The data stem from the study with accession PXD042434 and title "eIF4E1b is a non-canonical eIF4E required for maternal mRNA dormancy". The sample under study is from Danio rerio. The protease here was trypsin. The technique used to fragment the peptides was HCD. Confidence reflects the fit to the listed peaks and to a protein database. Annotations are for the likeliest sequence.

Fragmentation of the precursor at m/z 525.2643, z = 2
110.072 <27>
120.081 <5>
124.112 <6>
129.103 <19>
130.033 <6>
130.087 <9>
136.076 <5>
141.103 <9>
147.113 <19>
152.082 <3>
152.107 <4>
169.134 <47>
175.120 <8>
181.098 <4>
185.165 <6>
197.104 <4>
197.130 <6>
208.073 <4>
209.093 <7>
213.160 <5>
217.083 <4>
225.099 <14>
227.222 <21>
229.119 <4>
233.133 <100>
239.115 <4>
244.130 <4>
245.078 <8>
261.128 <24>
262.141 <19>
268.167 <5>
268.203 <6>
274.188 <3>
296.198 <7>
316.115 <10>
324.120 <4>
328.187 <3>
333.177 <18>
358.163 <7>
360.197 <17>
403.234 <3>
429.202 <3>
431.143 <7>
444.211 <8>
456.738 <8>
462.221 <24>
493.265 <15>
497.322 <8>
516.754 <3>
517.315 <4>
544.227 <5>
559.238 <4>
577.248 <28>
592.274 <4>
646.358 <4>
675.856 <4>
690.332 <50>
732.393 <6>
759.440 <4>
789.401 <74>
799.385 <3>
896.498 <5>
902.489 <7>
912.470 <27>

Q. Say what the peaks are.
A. 233.133 = a2; 789.401 = y7; 690.332 = y6; 577.248 = y5; 261.128 = b2; 462.221 = y4; 262.141 = y2; 129.103 = y1-18; 147.113 = y1; 333.177 = y3; 360.197 = b3; 493.265 = precursor-64(2+); 316.115 = int DEA; 130.087 = y1-17; 444.211 = y4-18; 245.078 = int DE; 902.489 = y8; 296.198 = b3-64; 431.143 = int DEAD; 358.163 = int LDE; 197.130 = b2-64; 185.165 = int IV-28; 213.160 = int IV; 559.238 = y5-18; 229.119 = int LD; 244.130 = y2-18; 217.083 = int DE-28; 429.202 = int LDEA; 328.187 = int VLD; 516.754 = precursor-17(2+)

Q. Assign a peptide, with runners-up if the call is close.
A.
- M(ox)IVLDEADK [firm, 99%]

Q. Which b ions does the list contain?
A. b2 and b3.

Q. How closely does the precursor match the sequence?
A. Calculated m/z 525.2628 implies an error of +2.8 ppm.